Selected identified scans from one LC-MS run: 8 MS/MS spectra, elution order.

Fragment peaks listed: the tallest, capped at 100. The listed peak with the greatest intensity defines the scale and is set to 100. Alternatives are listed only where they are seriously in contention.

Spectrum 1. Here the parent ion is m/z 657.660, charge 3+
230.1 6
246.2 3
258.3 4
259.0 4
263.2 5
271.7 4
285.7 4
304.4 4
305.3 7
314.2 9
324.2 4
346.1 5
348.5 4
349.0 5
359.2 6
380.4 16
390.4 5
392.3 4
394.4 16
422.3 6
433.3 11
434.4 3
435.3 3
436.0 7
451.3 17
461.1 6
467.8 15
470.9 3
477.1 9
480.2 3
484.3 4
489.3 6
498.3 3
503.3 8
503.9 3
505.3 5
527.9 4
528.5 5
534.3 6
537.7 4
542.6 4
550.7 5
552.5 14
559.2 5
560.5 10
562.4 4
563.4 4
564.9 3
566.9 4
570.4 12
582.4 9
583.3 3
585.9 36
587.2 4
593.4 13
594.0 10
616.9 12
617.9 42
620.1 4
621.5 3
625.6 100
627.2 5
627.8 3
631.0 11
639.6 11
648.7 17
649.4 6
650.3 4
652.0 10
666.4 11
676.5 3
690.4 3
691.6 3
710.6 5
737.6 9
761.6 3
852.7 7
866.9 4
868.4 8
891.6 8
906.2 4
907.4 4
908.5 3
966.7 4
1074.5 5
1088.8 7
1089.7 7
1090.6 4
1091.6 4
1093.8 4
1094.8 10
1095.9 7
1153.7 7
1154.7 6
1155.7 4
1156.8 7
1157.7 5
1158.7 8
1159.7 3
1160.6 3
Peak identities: 451.3 y1 | 552.5 y2 | 666.4 y3 | 737.6 y4 | 433.3 b1 | 570.4 b2 | 314.2 b3^2+ | 394.4 b4^2+ | 467.8 b5^2+ | 503.3 b6^2+ | 560.5 b7^2+ | 617.9 b8^2+ | 652.0 precursor-H2O^3+
Likeliest peptide: (tmtpro)-QHGC(cam)M(ox)ANDANTK(tmtpro) (confidence 99%)
PTMs: a TMTpro tag on the N-terminus, carbamidomethylation on C4, oxidation on M5 and a TMTpro tag on K12
Bond coverage: 11 of 11
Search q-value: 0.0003
Precursor neutral mass: 1969.958 Da

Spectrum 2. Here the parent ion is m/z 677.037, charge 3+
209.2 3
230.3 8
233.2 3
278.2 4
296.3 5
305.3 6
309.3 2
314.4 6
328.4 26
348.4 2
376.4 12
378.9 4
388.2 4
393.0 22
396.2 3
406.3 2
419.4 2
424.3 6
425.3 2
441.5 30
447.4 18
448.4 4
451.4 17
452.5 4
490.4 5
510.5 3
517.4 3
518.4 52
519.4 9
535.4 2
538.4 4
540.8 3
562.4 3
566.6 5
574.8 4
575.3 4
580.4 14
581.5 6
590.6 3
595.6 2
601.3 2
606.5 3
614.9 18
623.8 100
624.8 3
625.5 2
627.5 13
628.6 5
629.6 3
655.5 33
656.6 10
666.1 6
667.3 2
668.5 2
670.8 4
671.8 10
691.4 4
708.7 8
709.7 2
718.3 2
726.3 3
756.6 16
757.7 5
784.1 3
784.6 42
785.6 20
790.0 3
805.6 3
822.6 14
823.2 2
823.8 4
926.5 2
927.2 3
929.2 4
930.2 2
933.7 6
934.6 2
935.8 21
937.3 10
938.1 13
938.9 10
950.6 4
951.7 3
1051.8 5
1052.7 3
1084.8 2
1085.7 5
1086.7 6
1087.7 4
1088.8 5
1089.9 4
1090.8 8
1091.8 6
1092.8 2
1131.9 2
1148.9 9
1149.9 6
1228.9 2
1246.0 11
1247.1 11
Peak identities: 451.4 y1 | 580.4 y2 | 822.6 y4 | 950.6 y5 | 1148.9 y7 | 623.8 y8^2+ | 756.6 y10^2+ | 376.4 b1 | 447.4 b2 | 518.4 b3 | 655.5 b4 | 328.4 b4^2+ | 784.6 b5 | 393.0 b5^2+ | 441.5 b6^2+ | 790.0 b12^2+ | 562.4 y2-H2O | 348.4 a1 | 419.4 a2 | 627.5 a4 | 448.4 b2 iso1 | 452.5 y1 iso1 | 519.4 b3 iso1 | 581.5 y2 iso1 | 656.6 b4 iso1 | 785.6 b5 iso1 | 951.7 y5 iso1 | 1149.9 y7 iso1
Likeliest peptide: (tmtpro)-AAAHEPPTQNQEK(tmtpro) (confidence 99%)
PTMs: a TMTpro tag on the N-terminus and a TMTpro tag on K13
Bond coverage: 10 of 12
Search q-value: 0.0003
Precursor neutral mass: 2028.089 Da

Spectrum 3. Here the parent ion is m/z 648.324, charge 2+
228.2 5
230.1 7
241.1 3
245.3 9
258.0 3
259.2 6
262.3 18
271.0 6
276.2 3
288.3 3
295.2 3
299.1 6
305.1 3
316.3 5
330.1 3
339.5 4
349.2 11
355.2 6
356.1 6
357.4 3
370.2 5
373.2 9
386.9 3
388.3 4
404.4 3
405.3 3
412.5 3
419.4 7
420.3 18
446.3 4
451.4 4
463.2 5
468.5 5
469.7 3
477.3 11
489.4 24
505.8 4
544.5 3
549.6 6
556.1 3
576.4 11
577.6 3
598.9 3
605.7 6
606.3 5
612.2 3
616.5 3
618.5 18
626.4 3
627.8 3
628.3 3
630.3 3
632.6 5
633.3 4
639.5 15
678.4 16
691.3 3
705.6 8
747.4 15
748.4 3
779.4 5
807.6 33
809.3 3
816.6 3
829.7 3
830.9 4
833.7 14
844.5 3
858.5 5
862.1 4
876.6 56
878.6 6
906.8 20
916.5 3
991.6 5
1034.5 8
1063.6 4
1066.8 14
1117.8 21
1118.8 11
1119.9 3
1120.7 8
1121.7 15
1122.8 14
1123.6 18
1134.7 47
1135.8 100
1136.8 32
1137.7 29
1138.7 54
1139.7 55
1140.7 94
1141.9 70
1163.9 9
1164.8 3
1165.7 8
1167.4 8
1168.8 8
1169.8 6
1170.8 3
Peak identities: 262.3 y2 | 489.4 y4 | 618.5 y5 | 747.4 y6 | 876.6 y7 | 420.3 b1 | 678.4 b3 | 807.6 b4 | 906.8 b5 | 1034.5 b6 | 1121.7 b7 | 373.2 y3-NH3 | 858.5 y7-H2O | 245.3 y2-NH3 or y4^2+ | 639.5 precursor-H2O^2+ | 748.4 y6 iso1
Likeliest peptide: (tmtpro)-DEEEVQSR (confidence 99%)
PTMs: a TMTpro tag on the N-terminus
Bond coverage: 7 of 7
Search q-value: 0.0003
Precursor neutral mass: 1294.633 Da

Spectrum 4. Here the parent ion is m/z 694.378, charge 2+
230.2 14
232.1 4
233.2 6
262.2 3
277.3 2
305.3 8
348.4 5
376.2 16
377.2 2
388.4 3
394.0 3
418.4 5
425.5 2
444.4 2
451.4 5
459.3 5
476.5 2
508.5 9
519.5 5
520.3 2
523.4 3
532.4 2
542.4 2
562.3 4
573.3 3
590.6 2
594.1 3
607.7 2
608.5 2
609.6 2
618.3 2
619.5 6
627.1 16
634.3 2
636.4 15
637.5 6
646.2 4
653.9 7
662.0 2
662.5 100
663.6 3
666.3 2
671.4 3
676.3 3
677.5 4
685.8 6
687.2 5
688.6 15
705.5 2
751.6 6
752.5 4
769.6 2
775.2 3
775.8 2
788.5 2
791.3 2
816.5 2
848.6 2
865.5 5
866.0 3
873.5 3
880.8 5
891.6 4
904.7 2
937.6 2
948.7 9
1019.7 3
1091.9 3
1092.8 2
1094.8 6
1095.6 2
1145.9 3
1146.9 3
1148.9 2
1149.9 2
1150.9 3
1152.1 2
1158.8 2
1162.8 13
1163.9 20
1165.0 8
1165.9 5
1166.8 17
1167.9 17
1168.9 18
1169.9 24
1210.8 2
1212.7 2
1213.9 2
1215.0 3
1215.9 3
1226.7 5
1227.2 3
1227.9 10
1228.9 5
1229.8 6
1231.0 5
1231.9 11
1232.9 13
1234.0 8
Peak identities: 451.4 y1 | 508.5 y2 | 636.4 y3 | 751.6 y4 | 865.5 y5 | 376.2 b1 | 523.4 b2 | 937.6 b6 | 348.4 a1 | 377.2 b1 iso1
Likeliest peptide: (tmtpro)-AM(ox)NDQGK(tmtpro) (confidence 90%)
PTMs: a TMTpro tag on the N-terminus, oxidation on M2 and a TMTpro tag on K7
Bond coverage: 6 of 6
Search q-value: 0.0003
Precursor neutral mass: 1386.741 Da

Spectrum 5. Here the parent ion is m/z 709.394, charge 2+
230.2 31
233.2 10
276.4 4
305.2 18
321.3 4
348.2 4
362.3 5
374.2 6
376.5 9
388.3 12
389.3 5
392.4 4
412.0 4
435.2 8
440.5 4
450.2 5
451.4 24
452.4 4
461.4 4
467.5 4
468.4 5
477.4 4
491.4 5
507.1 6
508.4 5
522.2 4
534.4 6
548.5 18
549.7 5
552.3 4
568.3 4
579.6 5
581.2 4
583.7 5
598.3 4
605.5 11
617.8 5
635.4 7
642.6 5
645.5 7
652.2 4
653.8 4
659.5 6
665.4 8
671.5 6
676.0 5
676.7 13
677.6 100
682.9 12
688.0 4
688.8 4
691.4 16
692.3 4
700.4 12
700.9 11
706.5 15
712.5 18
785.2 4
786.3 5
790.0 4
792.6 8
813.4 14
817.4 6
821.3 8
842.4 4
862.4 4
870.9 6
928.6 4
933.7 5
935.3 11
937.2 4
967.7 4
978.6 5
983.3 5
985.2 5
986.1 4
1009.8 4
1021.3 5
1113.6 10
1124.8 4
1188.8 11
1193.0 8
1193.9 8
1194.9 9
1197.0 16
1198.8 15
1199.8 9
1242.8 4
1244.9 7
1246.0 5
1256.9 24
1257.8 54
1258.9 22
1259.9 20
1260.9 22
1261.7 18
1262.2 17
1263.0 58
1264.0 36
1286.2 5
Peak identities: 451.4 y1 | 548.5 y2 | 605.5 y3 | 706.5 y4 | 468.4 b1 | 712.5 b3 | 813.4 b4 | 967.7 b6 | 700.4 precursor-H2O^2+ | 452.4 y1 iso1 | 549.7 y2 iso1
Likeliest peptide: (tmtpro)-YEDTGPK(tmtpro) (confidence 90%)
PTMs: a TMTpro tag on the N-terminus and a TMTpro tag on K7
Bond coverage: 5 of 6
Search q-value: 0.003
Precursor neutral mass: 1416.773 Da

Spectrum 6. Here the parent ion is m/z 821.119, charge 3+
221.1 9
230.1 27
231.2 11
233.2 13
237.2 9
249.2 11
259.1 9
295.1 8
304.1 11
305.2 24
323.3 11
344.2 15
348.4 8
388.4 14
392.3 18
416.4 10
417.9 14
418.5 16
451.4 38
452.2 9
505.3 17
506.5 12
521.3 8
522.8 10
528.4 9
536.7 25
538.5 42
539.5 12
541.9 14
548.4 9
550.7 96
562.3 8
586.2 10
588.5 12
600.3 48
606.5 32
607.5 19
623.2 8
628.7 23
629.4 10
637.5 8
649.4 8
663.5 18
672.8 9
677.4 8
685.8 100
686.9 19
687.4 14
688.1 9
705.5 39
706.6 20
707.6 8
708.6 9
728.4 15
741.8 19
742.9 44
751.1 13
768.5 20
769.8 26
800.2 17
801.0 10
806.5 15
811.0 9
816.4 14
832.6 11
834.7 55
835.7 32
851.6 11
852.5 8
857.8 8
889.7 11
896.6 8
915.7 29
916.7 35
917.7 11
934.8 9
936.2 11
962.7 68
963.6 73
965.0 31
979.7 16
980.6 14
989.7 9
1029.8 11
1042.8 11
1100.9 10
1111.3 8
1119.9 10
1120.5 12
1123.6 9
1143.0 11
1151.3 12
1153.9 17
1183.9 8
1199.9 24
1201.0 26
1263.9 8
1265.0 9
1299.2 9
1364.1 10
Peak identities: 451.4 y1 | 538.5 y2 | 832.6 y4 | 979.7 y5 | 1263.9 y8 | 392.3 b1 | 606.5 b3 | 705.5 b4 | 834.7 b5 | 550.7 b7^2+ | 600.3 b8^2+ | 628.7 b9^2+ | 588.5 b3-H2O | 685.8 b10^2+ or y3 | 962.7 b6 or b14^2+ | 452.2 y1 iso1 | 539.5 y2 iso1 | 706.6 b4 iso1 | 835.7 b5 iso1
Likeliest peptide: (tmtpro)-SITVEQHVGNIFM(ox)FSK(tmtpro) (confidence 99%)
PTMs: a TMTpro tag on the N-terminus, oxidation on M13 and a TMTpro tag on K16
Bond coverage: 11 of 15
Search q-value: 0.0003
Precursor neutral mass: 2460.335 Da

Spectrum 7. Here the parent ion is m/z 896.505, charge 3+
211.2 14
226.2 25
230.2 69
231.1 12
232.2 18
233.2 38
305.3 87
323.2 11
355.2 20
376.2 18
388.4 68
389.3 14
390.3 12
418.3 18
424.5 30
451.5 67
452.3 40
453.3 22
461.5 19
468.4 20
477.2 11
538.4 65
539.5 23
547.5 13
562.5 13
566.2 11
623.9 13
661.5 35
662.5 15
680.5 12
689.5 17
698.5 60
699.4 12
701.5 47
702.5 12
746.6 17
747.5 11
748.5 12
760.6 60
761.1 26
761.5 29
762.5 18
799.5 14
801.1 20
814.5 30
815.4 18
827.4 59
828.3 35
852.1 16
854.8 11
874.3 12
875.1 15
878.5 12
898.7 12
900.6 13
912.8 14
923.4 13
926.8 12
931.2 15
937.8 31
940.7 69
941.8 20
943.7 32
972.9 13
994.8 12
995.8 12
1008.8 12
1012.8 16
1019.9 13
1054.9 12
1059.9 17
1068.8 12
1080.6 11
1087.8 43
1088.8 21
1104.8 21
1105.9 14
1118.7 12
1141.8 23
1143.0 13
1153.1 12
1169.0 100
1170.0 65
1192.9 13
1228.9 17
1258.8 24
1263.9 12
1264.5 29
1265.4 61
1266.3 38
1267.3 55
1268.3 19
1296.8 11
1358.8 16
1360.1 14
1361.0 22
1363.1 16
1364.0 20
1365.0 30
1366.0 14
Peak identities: 451.5 y1 | 538.4 y2 | 701.5 y3 | 814.5 y4 | 943.7 y5 | 1169.0 y7 | 801.1 y8^2+ | 931.2 y10^2+ | 1118.7 y13^2+ | 698.5 b3 | 827.4 b4 | 940.7 b5 | 1087.8 b6 | 760.6 b7^2+ | 937.8 b10^2+ | 680.5 b3-H2O | 424.5 a1 | 539.5 y2 iso1 | 699.4 b3 iso1 | 702.5 y3 iso1 | 815.4 y4 iso1 | 828.3 b4 iso1 | 941.8 b5 iso1 | 1088.8 b6 iso1 | 1170.0 y7 iso1
Likeliest peptide: (tmtpro)-FMDELFK(tmtpro)PQELYSK(tmtpro) (confidence 99%)
PTMs: a TMTpro tag on the N-terminus, a TMTpro tag on K7 and a TMTpro tag on K14
Bond coverage: 11 of 13
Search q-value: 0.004
Precursor neutral mass: 2686.493 Da

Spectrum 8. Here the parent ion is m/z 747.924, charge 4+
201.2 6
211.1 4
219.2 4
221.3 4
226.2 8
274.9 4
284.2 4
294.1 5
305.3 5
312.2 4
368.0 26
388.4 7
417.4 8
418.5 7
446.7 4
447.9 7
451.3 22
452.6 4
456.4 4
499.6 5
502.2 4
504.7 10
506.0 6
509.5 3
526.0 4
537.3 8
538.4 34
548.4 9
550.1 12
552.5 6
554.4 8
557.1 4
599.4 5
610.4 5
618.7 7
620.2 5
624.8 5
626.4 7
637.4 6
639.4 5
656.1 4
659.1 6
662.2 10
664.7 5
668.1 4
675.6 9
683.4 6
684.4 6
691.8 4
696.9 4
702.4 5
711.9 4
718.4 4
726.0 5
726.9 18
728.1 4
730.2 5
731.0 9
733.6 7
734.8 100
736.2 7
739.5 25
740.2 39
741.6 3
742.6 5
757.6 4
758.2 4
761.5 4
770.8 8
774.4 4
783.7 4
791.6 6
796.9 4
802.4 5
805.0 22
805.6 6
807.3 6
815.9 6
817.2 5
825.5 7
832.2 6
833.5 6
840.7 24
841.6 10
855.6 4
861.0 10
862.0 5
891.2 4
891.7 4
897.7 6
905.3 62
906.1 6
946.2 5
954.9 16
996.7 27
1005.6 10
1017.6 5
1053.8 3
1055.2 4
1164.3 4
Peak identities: 451.3 y1 | 226.2 y1^2+ | 538.4 y2 | 637.4 y3 | 734.8 y4 | 368.0 y4^2+ | 833.5 y5 | 417.4 y5^2+ | 757.6 b4 | 504.7 b6^2+ | 675.6 b9^2+ | 805.0 b11^2+ | 840.7 b12^2+ | 905.3 b13^2+ | 954.9 b14^2+ | 739.5 b10^2+ or b4-H2O
Likeliest peptide: (tmtpro)-LPLEHLVENQMAEVTFVPVSK(tmtpro) (confidence 99%)
PTMs: a TMTpro tag on the N-terminus and a TMTpro tag on K21
Bond coverage: 12 of 20
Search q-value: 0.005
Precursor neutral mass: 2987.667 Da

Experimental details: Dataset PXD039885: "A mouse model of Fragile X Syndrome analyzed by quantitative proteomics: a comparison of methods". Material from Mus musculus was analysed. Sample conditions: material: cerebellum; tmt mix: wild type and Fmr1 knockout. The sample was digested using trypsin. The measurements used Orbitrap Eclipse as the mass spectrometer and HCD for fragmentation. Expect fragment mass errors of up to 0.5 m/z.